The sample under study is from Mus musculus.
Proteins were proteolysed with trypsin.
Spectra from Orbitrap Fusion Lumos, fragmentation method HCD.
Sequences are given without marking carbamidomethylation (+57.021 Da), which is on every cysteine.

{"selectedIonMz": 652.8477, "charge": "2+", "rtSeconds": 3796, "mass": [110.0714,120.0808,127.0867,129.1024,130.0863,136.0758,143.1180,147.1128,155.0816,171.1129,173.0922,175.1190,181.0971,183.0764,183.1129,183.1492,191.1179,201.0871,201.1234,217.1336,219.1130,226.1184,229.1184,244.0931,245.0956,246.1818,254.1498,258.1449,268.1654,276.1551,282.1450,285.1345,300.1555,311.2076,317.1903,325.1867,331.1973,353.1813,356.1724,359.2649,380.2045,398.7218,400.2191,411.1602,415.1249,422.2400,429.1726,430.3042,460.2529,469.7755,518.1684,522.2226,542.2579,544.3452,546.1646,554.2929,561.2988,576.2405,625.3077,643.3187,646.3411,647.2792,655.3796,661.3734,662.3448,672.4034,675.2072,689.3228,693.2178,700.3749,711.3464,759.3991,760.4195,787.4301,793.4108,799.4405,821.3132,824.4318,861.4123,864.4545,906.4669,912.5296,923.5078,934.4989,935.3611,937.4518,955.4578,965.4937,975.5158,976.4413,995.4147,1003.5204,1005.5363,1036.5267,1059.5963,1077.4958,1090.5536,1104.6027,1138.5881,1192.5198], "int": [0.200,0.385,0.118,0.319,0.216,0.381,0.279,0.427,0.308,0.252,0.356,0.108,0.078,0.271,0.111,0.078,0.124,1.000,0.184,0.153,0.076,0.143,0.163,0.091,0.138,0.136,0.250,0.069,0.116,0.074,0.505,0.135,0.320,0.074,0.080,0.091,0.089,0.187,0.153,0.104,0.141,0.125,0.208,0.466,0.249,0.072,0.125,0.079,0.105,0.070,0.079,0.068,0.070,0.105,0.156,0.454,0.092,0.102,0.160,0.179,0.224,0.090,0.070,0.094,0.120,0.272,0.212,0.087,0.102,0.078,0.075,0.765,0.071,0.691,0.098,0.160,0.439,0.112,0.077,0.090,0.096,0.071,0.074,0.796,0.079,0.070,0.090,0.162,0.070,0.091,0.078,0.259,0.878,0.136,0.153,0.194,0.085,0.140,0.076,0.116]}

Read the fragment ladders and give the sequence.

Since the precursor at m/z 652.8477 has charge 2+, its neutral mass is 1303.681 Da.

The y ions, taken from the C-terminus, build up from water plus a proton (19.018):
y1 147.1128: +128.0950 = K
y2 246.1818: +99.0690 = V
y3 359.2649: +113.0831 = L/I
y4 430.3042: +71.0393 = A
y5 544.3452: +114.0410 = N
y6 672.4034: +128.0582 = Q
y7 787.4301: +115.0267 = D
y8 934.4989: +147.0688 = F
y9 1005.5363: +71.0374 = A
y10 1104.6027: +99.0664 = V
End of the y ladder to MH+: 200.09 = a gap that may be A + E (this step gives no order)

The b ions, taken from the N-terminus, build up from a proton (1.007):
b2 201.0871: +200.0798 = a gap that may be A + E (this step gives no order)
b3 300.1555: +99.0684 = V

What the steps support is [gap 200.0798]VAFDQNALVK; they leave the rest open. Each L may be isoleucine.

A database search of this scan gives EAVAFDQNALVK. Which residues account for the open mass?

EA weighs 200.080, for the gap of 200.0798.
Its calculated mass is 1303.677 Da, and the precursor gives 1303.681.

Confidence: confident, 99%
Matched peaks:
147.1128: y1
246.1818: y2
359.2649: y3
430.3042: y4
544.3452: y5
672.4034: y6
787.4301: y7
934.4989: y8
1005.5363: y9
1104.6027: y10
201.0871: b2
300.1555: b3
129.1024: y1-H2O
130.0863: y1-NH3
655.3796: y6-NH3
183.0764: b2-H2O
282.1450: b3-H2O
353.1813: b4-H2O
173.0922: a2
429.1726: int(DQNA)
120.0808: imm(F)